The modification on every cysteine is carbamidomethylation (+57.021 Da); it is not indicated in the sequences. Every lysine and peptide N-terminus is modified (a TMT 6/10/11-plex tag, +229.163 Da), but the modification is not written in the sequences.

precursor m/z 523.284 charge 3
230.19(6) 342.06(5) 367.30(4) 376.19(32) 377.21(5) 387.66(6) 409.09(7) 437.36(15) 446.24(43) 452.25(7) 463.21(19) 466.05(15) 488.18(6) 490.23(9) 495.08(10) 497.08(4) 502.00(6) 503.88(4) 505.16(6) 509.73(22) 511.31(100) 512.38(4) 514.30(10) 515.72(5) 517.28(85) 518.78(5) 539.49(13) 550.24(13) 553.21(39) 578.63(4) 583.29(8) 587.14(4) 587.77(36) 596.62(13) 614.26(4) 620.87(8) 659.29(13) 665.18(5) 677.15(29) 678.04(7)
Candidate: VSGGFPEDSSK
Confidence in the match: 99%
Mods: only the fixed ones | Elemental formula: C63[13C]8H112N14[15N]2O23 | Calculated mass: 1566.8295 Da | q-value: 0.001 | Protein's organism: Mus musculus
Matched peaks:
230.19(6)[?] 342.06(5)[?] 367.30(4)[?] 376.19(32)[y1] 377.21(5)[y1 13C] 387.66(6)[b6²⁺] 409.09(7)[?] 437.36(15)[y6-H2O²⁺] 446.24(43)[y6²⁺] 452.25(7)[b7²⁺] 463.21(19)[y2] 466.05(15)[?] 488.18(6)[?] 490.23(9)[?] 495.08(10)[?] 497.08(4)[?] 502.00(6)[?] 503.88(4)[?] 505.16(6)[?] 509.73(22)[b8²⁺] 511.31(100)[?] 512.38(4)[?] 514.30(10)[?] 515.72(5)[?] 517.28(85)[precursor-H2O³⁺] 518.78(5)[?] 539.49(13)[?] 550.24(13)[y3] 553.21(39)[b9²⁺] 578.63(4)[?] 583.29(8)[?] 587.14(4)[?] 587.77(36)[b10-H2O²⁺] 596.62(13)[b10²⁺] 614.26(4)[?] 620.87(8)[?] 659.29(13)[b5-H2O] 665.18(5)[y4] 677.15(29)[b5] 678.04(7)[b5 13C]

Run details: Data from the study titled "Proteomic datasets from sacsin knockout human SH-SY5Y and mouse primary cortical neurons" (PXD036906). The analysed material came from Mus musculus. Proteolysis: trypsin. Fragmentation type: CID. Expect fragment mass errors of up to 0.5 m/z.